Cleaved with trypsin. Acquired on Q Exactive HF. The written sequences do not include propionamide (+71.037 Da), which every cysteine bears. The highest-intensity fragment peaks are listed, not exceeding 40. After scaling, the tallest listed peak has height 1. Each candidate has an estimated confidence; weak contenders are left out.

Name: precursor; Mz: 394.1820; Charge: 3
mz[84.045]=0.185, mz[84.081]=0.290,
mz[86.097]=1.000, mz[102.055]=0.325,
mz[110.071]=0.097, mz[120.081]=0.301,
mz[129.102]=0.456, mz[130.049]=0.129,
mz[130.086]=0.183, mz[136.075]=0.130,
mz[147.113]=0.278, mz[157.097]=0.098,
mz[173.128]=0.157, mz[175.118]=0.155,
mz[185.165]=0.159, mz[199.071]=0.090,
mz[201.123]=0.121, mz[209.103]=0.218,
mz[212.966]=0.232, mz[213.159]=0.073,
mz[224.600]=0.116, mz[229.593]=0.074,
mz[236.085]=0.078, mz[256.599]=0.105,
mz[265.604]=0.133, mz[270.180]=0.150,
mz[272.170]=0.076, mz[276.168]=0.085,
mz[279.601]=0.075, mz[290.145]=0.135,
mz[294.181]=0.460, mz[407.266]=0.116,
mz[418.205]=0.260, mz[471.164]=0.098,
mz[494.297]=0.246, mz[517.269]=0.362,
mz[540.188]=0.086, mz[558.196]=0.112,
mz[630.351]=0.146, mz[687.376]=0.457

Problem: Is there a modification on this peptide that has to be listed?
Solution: Yes, report oxidation on M3.

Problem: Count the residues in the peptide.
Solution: Length: 10 residues.

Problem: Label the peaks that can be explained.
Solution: {"147.113": "y1 +K", "294.181": "y2 +F", "407.266": "y3 +L", "494.297": "y4 +S", "209.103": "b2 +AH", "471.164": "b4 +M[+15.9949]D", "236.085": "b4++", "558.196": "b5 +S", "279.601": "b5++", "129.102": "y1-H2O", "130.086": "y1-NH3", "276.168": "y2-H2O", "540.188": "b5-H2O", "173.128": "int SL-CO", "201.123": "int SL", "84.045": "immonium E-H2O", "84.081": "immonium K-NH3", "86.097": "immonium L/I", "102.055": "immonium E", "110.071": "immonium H", "120.081": "immonium F"}

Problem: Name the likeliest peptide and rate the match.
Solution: AHM[+15.9949]DSESLFK
Match confidence: very strong

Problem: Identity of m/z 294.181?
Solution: That's y2 at m/z 294.181, in other words the last 2 residues (FK), charge 1+.

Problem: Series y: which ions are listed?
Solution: y1, y2, y3 and y4.